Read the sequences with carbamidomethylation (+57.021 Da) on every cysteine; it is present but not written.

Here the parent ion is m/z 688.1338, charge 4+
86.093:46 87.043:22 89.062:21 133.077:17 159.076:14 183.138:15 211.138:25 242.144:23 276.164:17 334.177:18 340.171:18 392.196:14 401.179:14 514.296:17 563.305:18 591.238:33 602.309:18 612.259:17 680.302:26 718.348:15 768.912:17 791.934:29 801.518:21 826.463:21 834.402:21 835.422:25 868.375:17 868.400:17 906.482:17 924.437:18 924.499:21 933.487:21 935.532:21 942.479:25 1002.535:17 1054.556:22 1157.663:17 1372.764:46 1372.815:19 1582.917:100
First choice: DANNTLIQALIPISQDLQIHIYKK, 0.60
Observed mass: 2748.506 Da
Marked peaks:
- a2, 159.076
- internal ANNT, 401.179
- b6-NH3, 612.259
- b9-NH3, 924.437
- b10, 1054.556
- y9, 1157.663
- y11, 1372.764
- y13, 1582.917

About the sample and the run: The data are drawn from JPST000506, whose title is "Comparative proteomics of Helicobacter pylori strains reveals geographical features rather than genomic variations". Sample details: organism: Helicobacter pylori. The proteins underwent trypsin digestion.